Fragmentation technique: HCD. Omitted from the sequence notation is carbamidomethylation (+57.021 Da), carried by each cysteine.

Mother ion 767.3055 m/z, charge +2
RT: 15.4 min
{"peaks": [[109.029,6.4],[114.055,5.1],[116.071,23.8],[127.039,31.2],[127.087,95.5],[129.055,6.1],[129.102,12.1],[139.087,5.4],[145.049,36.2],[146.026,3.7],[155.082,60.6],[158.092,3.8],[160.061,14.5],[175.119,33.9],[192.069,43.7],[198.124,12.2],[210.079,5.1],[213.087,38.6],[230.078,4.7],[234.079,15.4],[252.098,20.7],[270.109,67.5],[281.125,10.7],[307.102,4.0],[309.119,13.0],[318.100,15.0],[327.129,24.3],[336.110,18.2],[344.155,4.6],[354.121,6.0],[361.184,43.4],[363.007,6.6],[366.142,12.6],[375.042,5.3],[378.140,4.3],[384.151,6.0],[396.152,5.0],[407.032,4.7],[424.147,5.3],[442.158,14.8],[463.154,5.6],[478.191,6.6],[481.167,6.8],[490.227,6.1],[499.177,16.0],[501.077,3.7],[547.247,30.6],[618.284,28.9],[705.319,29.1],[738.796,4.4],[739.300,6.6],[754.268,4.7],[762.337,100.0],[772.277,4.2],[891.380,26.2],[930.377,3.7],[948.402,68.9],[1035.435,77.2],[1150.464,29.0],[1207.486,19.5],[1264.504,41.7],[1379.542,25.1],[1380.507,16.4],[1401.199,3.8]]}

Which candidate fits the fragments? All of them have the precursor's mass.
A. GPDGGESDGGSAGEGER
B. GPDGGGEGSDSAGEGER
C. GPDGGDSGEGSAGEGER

C, which is GPDGGDSGEGSAGEGER.

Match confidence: confident, 99%
Interpreted peaks: a2 127.09, b2 155.08, y1-NH3 158.09, y1 175.12, int. PD 213.09, int. DGG 230.08, b3-H2O 252.10, b3 270.11, b4-H2O 309.12, b4 327.13, y3-NH3 344.16, y3 361.18, b5-H2O 366.14, b5 384.15, int. PDGGD 442.16, b6-H2O 481.17, y4 490.23, b6 499.18, y5 547.25, y6 618.28, y7 705.32, y16++ 738.80, y16++ iso1 739.30, b9-H2O 754.27, y8 762.34, b9 772.28, y9 891.38, y10 948.40, y11 1035.44, y12 1150.46, y13 1207.49, y14 1264.50, y15 1379.54